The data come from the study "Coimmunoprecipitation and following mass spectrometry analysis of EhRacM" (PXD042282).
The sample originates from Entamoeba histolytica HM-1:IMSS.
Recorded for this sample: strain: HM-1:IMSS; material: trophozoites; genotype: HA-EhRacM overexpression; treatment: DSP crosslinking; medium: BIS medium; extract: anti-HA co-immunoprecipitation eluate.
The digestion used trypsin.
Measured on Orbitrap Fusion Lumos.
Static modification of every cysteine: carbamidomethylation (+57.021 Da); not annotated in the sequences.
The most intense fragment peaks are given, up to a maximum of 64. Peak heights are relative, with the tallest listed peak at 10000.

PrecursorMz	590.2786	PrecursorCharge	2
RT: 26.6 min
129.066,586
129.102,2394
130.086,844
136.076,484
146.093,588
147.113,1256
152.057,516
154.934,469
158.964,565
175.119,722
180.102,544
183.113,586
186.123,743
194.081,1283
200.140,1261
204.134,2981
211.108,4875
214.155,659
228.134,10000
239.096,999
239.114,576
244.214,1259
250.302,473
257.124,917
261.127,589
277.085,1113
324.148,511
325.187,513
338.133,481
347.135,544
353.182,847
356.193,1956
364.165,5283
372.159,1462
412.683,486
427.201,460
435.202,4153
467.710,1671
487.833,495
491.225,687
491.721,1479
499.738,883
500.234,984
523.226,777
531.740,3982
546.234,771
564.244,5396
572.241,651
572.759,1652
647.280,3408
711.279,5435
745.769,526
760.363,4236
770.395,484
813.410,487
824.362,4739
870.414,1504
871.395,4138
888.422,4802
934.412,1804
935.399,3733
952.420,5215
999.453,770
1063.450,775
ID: VQQLM(ox)EACGK
How sure: high, 99%
Modified residues: oxidation on M5
Molecular formula: C47H82N14O17S2
Calculated mass: 1178.5424 Da
Precursor error: +0.2 ppm
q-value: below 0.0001
From protein: 19S cap proteasome S2 subunit (EHI_198010, C4MB71)
Protein positions: 571-580
Observed mass: 1178.543 Da
Residues the ladder does not order: V1-Q2
Explained peaks: 129.102 y1-H2O, 130.086 y1-NH3, 147.113 y1, 186.123 y2-H2O, 200.140 a2, 204.134 y2, 211.108 b2-NH3, 228.134 b2, 257.124 int QQ, 261.127 int LM(ox), 277.085 int M(ox)E, 347.135 y3-NH3, 356.193 b3, 364.165 y3, 412.683 y7++, 435.202 y4, 467.710 y8-H2O++, 531.740 y9-H2O++, 546.234 y5-H2O, 564.244 y5, 647.280 y6-CH4SO, 711.279 y6, 760.363 y7-CH4SO, 824.362 y7, 888.422 y8-CH4SO, 934.412 y8-H2O, 935.399 y8-NH3, 952.420 y8, 1063.450 y9-NH3